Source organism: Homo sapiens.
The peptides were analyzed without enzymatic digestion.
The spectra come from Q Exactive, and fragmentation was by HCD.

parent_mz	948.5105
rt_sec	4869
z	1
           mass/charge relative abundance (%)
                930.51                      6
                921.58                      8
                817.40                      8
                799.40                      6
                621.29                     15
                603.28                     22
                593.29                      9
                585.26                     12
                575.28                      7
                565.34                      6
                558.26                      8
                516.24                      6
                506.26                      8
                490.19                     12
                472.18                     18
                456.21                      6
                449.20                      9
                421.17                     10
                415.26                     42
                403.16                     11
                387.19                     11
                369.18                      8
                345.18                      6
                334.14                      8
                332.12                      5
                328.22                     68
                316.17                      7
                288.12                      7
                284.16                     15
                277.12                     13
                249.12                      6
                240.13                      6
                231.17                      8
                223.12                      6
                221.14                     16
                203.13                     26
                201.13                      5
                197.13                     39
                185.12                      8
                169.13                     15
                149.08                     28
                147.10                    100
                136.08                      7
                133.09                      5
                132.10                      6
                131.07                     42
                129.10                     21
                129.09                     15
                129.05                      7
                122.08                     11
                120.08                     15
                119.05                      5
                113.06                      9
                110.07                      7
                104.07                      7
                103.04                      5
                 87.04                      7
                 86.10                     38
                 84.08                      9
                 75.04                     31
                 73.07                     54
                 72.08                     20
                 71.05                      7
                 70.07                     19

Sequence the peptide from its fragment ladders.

In neutral form, the 1+ precursor at m/z 948.5105 has a mass of 947.503 Da.

y-ion series, C-terminus onward, starting at 19.018 (water plus a proton):
y1 132.10: +113.08 = L/I
y2 231.17: +99.07 = V
y3 328.22: +97.05 = P
y4 415.26: +87.04 = S
The whole peptide (MH+) lies 533.25 above the last y ion, matching an open gap

From the N-terminus, the b series, with one proton (1.007) as its origin:
b2 277.12: +276.11 = a gap that may be E + F (this step gives no order)
b3 334.14: +57.02 = G
b4 421.17: +87.03 = S
b6 621.29: +200.12 = a gap that may be L/I + S, or T + V (this step gives no order)
b8 817.40: +196.11 = a gap that may be P + V (this step gives no order)
Remainder from the last b ion to MH+ minus water: 113.10 = L/I

From b 421.17, y 415.26 and the neutral mass: 113.09 = L/I

Reading, N- to C-terminus: (276.11 Da)GSLSPVL (unresolved stretches are given as masses). L stands for leucine or isoleucine, which have the same mass.

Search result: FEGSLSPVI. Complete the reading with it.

FE accounts for the 276.11 gap (calc. 276.111).
Whole peptide: calculated 947.496 Da, measured 947.503.

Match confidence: 90%
Peak annotations: 132.10 [y1] | 231.17 [y2] | 328.22 [y3] | 415.26 [y4] | 277.12 [b2] | 334.14 [b3] | 421.17 [b4] | 621.29 [b6] | 817.40 [b8] | 403.16 [b4-H2O] | 516.24 [b5-H2O] | 603.28 [b6-H2O] | 799.40 [b8-H2O] | 249.12 [a2] | 593.29 [a6] | 284.16 [int SPV] | 345.18 [int GSLS] | 387.19 [int EGSL] | 70.07 [Imm-P] | 72.08 [Imm-V] | 86.10 [Imm-L/I] | 120.08 [Imm-F]